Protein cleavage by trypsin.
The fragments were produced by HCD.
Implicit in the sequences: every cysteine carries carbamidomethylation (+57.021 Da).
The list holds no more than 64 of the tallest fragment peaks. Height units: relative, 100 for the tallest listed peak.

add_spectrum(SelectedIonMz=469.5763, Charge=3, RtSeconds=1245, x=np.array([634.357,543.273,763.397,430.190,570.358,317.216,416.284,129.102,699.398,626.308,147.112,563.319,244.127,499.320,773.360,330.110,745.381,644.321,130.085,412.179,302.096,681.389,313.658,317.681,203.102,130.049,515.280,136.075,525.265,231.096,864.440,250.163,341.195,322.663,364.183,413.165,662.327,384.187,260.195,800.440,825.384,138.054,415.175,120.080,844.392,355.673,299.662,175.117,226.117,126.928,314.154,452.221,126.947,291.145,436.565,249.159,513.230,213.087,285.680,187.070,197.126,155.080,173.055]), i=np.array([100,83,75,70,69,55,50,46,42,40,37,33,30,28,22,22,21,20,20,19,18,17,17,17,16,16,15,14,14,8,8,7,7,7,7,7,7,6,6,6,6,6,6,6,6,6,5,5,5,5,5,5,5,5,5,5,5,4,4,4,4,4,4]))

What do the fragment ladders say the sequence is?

For precursor m/z 469.5763 and charge 3+: neutral mass 1405.707 Da.

y ions read from the C-terminal end; the starting point is water plus a proton (19.018):
y1 147.112: +128.094 = K
y2 260.195: +113.083 = L/I
y3 317.216: +57.021 = G
y4 416.284: +99.068 = V
y5 563.319: +147.035 = M(+15.99)
y6 634.357: +71.038 = A
y7 763.397: +129.040 = E
y8 864.440: +101.043 = T
From the last y ion up to MH+: 542.27 = a gap (residues unknown)

We read the b series from the N-terminus, starting from a proton (1.007):
b2 244.127: +243.120 = tentatively D + K, or G + W, or R + S, order unknown
b ion 430.190: +186.063 = tentatively W, or A + D, or E + G, order unknown
b ion 543.273: +113.083 = L/I
b ion 644.321: +101.048 = T
b ion 773.360: +129.039 = E
b ion 844.392: +71.032 = A

What the steps support is (243.120 Da)(186.063 Da)LTEAM(+15.99)VGLK; they leave the rest open. Each L may be isoleucine.

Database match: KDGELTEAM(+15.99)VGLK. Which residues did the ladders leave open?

243.120 = KD (calculated 243.122)
186.063 = GE (calculated 186.064)
Whole peptide: calculated 1405.712 Da, measured 1405.707.

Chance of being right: 0.99
Fragment ions: {"129.102": "y1-H2O", "130.085": "y1-NH3", "147.112": "y1", "173.055": "internal-DG", "187.070": "internal-GE", "203.102": "internal-TE-CO", "213.087": "internal-TE-H2O", "226.117": "b2-H2O", "231.096": "internal-TE", "244.127": "b2", "260.195": "y2", "285.680": "y6-CH4SO^2", "302.096": "internal-DGE", "313.658": "b6-H2O^2", "314.154": "b6-NH3^2", "317.216": "y3", "317.681": "y6^2", "322.663": "b6^2", "412.179": "b4-H2O", "413.165": "b4-NH3", "416.284": "y4", "430.190": "b4", "499.320": "y5-CH4SO", "515.280": "a5", "525.265": "b5-H2O", "543.273": "b5", "563.319": "y5", "570.358": "y6-CH4SO", "626.308": "b6-H2O", "634.357": "y6", "644.321": "b6", "699.398": "y7-CH4SO", "745.381": "y7-H2O", "763.397": "y7", "773.360": "b7", "844.392": "b8", "864.440": "y8"}